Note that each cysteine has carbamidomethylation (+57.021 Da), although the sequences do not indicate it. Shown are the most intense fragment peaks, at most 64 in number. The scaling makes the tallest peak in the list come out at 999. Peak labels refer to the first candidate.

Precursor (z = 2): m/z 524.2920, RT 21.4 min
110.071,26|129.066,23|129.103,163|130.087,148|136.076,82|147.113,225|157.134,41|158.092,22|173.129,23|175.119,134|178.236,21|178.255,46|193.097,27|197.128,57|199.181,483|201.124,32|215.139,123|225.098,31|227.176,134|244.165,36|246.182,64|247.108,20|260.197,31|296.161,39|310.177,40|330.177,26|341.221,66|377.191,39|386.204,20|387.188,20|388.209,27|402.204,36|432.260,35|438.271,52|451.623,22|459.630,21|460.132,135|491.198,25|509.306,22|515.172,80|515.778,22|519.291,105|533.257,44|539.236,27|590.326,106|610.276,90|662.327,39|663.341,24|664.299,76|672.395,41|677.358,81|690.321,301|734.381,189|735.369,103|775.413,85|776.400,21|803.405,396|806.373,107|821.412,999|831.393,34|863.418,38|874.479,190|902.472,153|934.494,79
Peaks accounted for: 175.119: y1, 432.260: y4, 519.291: y5, 590.326: y6, 677.358: y7, 734.381: y8, 821.412: y9, 934.494: y10, 227.176: b2, 158.092: y1-17, 330.177: y7-18^2, 803.405: y9-18, 402.204: y9-18^2, 199.181: a2, 515.778: precursor-17^2, 173.129: int. LS-28, 201.124: int. LS
Top hit: LLSGSASSVAR
Match probability: 99%
Chemical formula: C43H78N14O16; Calculated mass: 1046.5720 Da; Bonds covered: 8 of 10; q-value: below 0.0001; Observed mass: 1046.569 Da

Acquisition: Taxonomy: Moorella thermoacetica ATCC 39073. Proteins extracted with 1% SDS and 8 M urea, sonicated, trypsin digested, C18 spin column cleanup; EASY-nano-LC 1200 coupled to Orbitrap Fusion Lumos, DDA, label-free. Protein digestion was performed with trypsin. Spectra were acquired by HCD fragmentation; the instrument was Orbitrap Fusion Lumos.